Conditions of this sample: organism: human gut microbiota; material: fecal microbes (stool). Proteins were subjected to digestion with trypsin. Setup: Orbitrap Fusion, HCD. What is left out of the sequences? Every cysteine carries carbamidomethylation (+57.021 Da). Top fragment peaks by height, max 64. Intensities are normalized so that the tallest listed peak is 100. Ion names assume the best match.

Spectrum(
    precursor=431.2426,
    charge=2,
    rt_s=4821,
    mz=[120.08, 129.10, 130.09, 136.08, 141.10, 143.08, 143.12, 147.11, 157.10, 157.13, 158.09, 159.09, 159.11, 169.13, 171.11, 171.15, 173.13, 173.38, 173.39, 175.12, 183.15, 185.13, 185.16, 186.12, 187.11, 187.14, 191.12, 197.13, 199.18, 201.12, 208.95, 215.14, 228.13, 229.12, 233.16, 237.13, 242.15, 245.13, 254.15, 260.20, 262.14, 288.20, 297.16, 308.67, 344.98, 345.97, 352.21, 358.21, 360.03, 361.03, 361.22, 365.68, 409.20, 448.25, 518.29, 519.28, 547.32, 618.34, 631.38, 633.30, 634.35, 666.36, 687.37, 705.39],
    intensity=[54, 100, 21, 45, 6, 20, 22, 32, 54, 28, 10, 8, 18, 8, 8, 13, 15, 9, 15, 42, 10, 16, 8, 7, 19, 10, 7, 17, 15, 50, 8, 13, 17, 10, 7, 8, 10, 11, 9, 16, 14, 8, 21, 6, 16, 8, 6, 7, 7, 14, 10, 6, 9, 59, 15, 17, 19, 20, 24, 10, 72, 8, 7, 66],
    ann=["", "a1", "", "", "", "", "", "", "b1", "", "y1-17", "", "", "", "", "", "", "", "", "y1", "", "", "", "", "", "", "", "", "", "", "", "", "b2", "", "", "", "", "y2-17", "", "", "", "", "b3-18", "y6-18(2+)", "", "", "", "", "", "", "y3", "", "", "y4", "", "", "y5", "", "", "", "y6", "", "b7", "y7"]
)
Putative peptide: [Carbamyl]-LASVSVSR, 0.90
Mods: carbamylation on the N-terminus; Formula: C35H64N12O13; Calculated mass: 860.4716 Da; Matched intensity: 40%; Bond coverage: 6 of 7; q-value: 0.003; Order taken from the database: V6-S7